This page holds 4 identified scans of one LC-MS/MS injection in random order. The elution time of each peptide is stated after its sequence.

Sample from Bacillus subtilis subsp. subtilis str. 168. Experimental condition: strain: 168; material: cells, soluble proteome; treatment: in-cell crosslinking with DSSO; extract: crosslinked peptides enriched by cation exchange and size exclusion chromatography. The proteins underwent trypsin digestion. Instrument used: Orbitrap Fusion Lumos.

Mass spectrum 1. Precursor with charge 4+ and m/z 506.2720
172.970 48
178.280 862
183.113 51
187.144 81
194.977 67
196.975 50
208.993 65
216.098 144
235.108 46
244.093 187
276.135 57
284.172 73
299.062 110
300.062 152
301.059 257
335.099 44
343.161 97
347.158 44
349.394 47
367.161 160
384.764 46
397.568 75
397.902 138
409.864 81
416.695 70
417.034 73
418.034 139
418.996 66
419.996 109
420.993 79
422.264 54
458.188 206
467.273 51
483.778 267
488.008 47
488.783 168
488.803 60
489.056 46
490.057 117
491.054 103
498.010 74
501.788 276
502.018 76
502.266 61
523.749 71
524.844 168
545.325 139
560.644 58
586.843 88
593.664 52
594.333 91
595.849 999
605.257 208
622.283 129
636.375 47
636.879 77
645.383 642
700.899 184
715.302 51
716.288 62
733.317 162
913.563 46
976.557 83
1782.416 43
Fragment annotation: y(2) +HK (284.172), y(8) (976.557), y(8)^2 (488.783), y(9)^2 +I (545.325), y(10)^2 +T (595.849), y(10)^3 (397.568), y(11)^2 +V (645.383), y(14)^3 +DFQ (560.644), y(15)^3 +V (593.664), b(2) +NE (244.093), b(3) +V (343.161), b(4) +D (458.188), b(5) +F (605.257), b(6) +Q (733.317), y(7)-H2O^2 (422.264), y(10)-H2O^2 (586.843), y(11)-H2O^2 (636.375), y(12)-NH3^2 (700.899), b(6)-H2O (715.302), b(6)-NH3 (716.288), a(2) (216.098), precursor-NH3^4 (502.018), FQ internal (276.135), precursor-NH3^4 isotope (502.266)
Candidate: NEVDFQVTIDHLTLLHK
Certainty: very strong
Lower-ranked matches: -
RT (min): 59.2

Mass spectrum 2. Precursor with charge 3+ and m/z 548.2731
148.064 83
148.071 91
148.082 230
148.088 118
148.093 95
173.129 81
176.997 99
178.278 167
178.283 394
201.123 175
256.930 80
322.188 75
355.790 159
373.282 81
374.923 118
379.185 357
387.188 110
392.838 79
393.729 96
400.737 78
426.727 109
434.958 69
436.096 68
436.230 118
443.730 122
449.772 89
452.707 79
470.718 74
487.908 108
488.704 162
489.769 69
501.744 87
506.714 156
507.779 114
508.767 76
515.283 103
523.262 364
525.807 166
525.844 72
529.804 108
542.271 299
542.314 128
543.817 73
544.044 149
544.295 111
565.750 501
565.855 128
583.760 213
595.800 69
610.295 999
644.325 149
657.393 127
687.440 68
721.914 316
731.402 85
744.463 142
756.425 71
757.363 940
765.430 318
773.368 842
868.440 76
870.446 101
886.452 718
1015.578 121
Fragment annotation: y(2) +FR (322.188), y(3) +N (436.230), y(4) +S (523.262), y(5) +S (610.295), y(6) +F (757.363), y(6)^2 (379.185), y(7) +I (870.446), b(5) (515.283), b(6) +E (644.325), b(7) +E (773.368), b(7)^2 (387.188), b(8) +I (886.452), b(8)^2 (443.730), b(8)-H2O (868.440), precursor-H2O^3 (542.271), LS-CO internal (173.129), LS internal (201.123)
Candidate: KLSGEEEIFSSNFR
Certainty: very strong
Lower-ranked matches: -
RT (min): 36.6

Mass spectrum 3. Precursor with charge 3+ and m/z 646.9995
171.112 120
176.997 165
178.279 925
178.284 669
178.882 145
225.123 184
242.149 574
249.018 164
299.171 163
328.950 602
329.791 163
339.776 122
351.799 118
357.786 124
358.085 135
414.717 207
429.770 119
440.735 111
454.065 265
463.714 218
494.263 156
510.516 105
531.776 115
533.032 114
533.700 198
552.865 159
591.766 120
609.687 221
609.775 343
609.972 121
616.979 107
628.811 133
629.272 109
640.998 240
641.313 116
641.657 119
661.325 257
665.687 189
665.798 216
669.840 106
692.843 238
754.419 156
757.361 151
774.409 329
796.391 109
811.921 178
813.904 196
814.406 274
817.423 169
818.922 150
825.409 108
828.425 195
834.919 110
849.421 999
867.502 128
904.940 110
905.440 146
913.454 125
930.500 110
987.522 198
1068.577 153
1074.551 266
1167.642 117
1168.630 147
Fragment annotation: y(7) (828.425), y(7)^2 (414.717), y(11)^2 (628.811), y(12)^2 +Q (692.843), y(13)^2 +E (757.361), y(14)^2 +L (813.904), y(15)^2 +A (849.421), y(16)^2 +Q (913.454), b(2) +LQ (242.149), y(15)-CH4SO^2 (817.423), y(16)-NH3^2 (904.940), b(2)-NH3 (225.123), precursor-H2O^3 (640.998), y(14)^2 isotope (814.406), y(16)-NH3^2 isotope (905.440)
Candidate: LQALEQAEDLPM(ox)PKPDK
Certainty: very strong
Lower-ranked matches: -
RT (min): 33.8

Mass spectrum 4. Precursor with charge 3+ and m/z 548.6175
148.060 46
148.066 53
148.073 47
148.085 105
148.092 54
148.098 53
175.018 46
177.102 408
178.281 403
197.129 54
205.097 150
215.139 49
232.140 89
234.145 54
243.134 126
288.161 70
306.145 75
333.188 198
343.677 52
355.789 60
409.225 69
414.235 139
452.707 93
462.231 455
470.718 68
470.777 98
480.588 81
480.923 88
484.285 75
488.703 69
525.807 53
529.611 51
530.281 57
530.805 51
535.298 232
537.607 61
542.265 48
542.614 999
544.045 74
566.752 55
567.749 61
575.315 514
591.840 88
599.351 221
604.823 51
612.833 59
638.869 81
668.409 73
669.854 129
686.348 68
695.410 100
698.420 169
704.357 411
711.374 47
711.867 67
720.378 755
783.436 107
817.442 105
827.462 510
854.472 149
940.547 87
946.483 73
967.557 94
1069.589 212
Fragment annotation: y(2) +SK (234.145), y(4) +HL (484.285), y(6) +AL (668.409), y(7) +D (783.436), y(8) +A (854.472), y(9) +I (967.557), y(11)^2 +QE (612.833), y(12)^2 +N (669.854), y(13)^2 +T (720.378), y(13)^3 (480.588), y(14)^3 +F (529.611), b(2) +GF (205.097), b(3) +T (306.145), y(13)-H2O^2 (711.374), y(13)-NH3^2 (711.867), a(2) (177.102), precursor-H2O^3 (542.614), y(13)^3 isotope (480.923)
Candidate: GFTNQEIADALHLSK
Certainty: very strong
Lower-ranked matches: -
Probable co-eluting peptide: ERLSLVELELETGR [z=3] - y(2) (232.140), y(3) (333.188), y(4) (462.231), y(5) (575.315), b(5) (599.351), b(6) (698.420), y(6) (704.357), y(7) (817.442), b(7) (827.462), b(8) (940.547), y(8) (946.483), b(9) (1069.589)
RT (min): 50.9